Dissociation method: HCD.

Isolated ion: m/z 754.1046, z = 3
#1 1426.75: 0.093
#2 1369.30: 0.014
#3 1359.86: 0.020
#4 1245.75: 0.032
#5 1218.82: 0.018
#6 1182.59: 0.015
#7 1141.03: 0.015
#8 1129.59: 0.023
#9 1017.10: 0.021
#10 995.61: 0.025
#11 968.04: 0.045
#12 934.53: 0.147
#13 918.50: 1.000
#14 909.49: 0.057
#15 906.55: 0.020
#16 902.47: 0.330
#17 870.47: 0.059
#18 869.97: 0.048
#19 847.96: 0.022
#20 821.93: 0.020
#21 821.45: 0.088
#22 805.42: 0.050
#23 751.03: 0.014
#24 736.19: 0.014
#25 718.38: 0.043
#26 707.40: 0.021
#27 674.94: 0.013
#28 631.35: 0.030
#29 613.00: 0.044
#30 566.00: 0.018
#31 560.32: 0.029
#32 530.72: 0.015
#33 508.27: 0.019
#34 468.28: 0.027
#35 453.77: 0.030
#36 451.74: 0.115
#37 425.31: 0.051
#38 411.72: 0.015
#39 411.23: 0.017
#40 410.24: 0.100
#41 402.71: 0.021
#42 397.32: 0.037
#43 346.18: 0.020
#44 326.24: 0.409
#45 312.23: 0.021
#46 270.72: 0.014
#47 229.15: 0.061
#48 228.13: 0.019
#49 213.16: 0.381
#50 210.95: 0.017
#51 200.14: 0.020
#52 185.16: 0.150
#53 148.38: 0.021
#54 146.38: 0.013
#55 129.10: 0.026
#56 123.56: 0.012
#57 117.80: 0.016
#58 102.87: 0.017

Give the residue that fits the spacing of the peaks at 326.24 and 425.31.
gap=99.07; residue=valine (V); residue mass=99.07

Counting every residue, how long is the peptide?
22 residues in total.

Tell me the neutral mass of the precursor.
2259.292 Da, the result of (m/z minus 1.00728) times 3.

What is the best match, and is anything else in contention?
IVLVPPSKPTVNIPSSATIGNR (99%)

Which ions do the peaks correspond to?
346.18 = y3+, 560.32 = y5+, 631.35 = y6+, 718.38 = y7+, 805.42 = y8+, 902.47 = y9+, 451.74 = y9++, 508.27 = y10++, 1129.59 = y11+, 1426.75 = y14+, 821.45 = y16++, 869.97 = y17++, 918.50 = y18++, 968.04 = y19++, 213.16 = b2+, 326.24 = b3+, 425.31 = b4+, 1245.75 = b12+, 909.49 = y18-H2O++, 185.16 = a2+, 397.32 = a4+, 200.14 = int NI-CO, 228.13 = int NI, 410.24 = int PPSK, 870.47 = y17++ M+1

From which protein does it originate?
Junctional adhesion molecule A (F11R, Q9Y624), residues 127 to 148.